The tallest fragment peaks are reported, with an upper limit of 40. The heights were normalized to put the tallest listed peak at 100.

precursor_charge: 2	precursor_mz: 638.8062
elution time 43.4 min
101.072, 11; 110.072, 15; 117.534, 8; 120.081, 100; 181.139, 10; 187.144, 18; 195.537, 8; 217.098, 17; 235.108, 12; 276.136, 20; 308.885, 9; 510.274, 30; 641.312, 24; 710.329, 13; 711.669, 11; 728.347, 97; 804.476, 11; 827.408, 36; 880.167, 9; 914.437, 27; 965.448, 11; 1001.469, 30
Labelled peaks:
  181.139 y1 +R(+6)
  510.274 y6
  641.312 y7 +M
  728.347 y8 +S
  827.408 y9 +V
  914.437 y10 +S
  1001.469 y11 +S
  276.136 b3 +GAF
  710.329 y8-H2O
  101.072 a2
  217.098 internal FS-H2O
  235.108 internal FS
  120.081 immonium F
Assignment: GAFSSVSMSGGAGR(+6) (confidence 99%)
PTMs: a heavy SILAC label on R14 | Elemental formula: C45[13C]6H83N17O19S | Monoisotopic mass: 1275.5973 Da | Mass error: +0.4 ppm | Explained intensity: 81% | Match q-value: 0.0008 | Protein match: Keratin, type II cytoskeletal 4 (KRT4, P19013) | Species: Homo sapiens | Precursor neutral mass: 1275.598 Da | Order not fixed by the main ion series: G1-F3, S9-G13

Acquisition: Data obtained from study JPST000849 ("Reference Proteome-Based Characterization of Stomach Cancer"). Organism(s): Homo sapiens. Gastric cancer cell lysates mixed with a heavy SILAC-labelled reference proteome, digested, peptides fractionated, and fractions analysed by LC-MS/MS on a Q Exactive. Recorded for this sample: strain: SNU-1; material: cells; health: stomach cancer; fraction: fraction 7. Protease: trypsin. Instrument: Q Exactive (fragmentation by HCD).